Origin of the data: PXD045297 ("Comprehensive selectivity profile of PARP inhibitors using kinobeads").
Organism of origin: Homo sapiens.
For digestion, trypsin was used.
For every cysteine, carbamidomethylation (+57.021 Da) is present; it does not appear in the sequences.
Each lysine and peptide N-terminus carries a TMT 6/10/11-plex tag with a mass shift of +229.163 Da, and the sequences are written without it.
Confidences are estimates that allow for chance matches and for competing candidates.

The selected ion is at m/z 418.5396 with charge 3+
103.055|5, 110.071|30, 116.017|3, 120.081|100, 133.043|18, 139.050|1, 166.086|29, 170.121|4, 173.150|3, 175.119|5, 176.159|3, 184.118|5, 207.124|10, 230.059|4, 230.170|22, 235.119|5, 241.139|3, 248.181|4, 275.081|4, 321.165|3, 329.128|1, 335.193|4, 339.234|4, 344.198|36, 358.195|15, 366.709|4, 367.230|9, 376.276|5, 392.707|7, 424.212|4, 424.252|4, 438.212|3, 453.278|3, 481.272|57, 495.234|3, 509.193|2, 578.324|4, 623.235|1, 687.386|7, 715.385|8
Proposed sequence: HGGPHCNVF - 99%
Formula: C52[13C]4H81N16[15N]O14S; Theoretical neutral mass: 1252.5974 Da; Intensity explained: 78%; Cleavages seen: 8 of 8; Taxon: Homo sapiens; Precursor neutral mass: 1252.597 Da; Order not fixed by the main ion series: none
Identified fragments: 110.07 -> immonium H, 120.08 -> immonium F, 133.04 -> immonium C(cam), 166.09 -> y1, 184.12 -> b1++, 207.12 -> internal PH-CO, 230.17 -> cleaved tag, 235.12 -> internal PH, 241.14 -> b3++, 275.08 -> internal CN, 339.23 -> a1, 358.20 -> b5++, 367.23 -> b1, 424.25 -> b2, 438.21 -> b6++, 453.28 -> a3, 481.27 -> b3, 495.23 -> b7++, 509.19 -> internal PHCN, 578.32 -> b4, 687.39 -> a5, 715.39 -> b5